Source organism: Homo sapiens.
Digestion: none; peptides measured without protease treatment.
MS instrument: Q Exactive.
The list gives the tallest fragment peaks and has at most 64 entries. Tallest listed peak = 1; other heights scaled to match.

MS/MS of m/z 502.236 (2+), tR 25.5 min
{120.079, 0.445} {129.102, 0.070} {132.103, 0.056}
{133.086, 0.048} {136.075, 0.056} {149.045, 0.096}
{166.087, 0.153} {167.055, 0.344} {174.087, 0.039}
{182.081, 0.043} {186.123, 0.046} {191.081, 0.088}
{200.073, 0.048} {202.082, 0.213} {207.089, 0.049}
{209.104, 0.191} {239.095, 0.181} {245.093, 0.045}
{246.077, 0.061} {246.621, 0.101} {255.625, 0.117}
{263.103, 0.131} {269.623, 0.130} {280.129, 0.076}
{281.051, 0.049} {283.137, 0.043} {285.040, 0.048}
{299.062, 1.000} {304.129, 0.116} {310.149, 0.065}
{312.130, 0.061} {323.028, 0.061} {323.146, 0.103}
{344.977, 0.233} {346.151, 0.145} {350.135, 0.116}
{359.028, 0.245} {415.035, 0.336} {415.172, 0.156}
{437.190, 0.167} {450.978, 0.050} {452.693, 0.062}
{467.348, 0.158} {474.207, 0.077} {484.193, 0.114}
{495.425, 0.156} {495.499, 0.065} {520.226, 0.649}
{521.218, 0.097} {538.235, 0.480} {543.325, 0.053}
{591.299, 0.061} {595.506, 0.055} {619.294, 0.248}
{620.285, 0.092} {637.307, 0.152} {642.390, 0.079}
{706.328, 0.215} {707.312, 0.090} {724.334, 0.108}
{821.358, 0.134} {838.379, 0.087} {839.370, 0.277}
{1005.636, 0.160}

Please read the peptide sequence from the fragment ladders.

The precursor ion at m/z 502.236 carries charge 2+, so its neutral mass is 1002.457 Da.

The b series is read from the N-terminus and starts from a proton (1.007):
b2 209.104: +208.097 = possibly A + H
b3 323.146: +114.042 = N
b4 437.190: +114.044 = N
b5 538.235: +101.045 = T
b6 637.307: +99.072 = V
b7 724.334: +87.027 = S
b8 838.379: +114.045 = N
The whole peptide (MH+ - H2O) lies 147.08 above the last b ion, matching F

What the steps support is (208.097 Da)NNTVSNF; they leave the rest open.

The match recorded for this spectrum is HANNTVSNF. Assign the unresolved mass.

- HA: calculated 208.096, observed 208.097
Its calculated mass is 1002.452 Da, and the precursor gives 1002.457.

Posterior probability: 99%
Ions assigned:
520.23 → b5-H2O
538.24 → b5
120.08 → immonium F
619.29 → b6-H2O
706.33 → b7-H2O
202.08 → int(SN)
209.10 → b2
437.19 → b4
166.09 → y1
637.31 → b6
821.36 → b8-NH3
263.10 → y2-NH3
269.62 → b5 2+
350.14 → y3-NH3
724.33 → b7
323.15 → b3
521.22 → b5-NH3
620.29 → b6-NH3
707.31 → b7-NH3
838.38 → b8
280.13 → y2
310.15 → b6-H2O 2+
174.09 → int(SN-CO)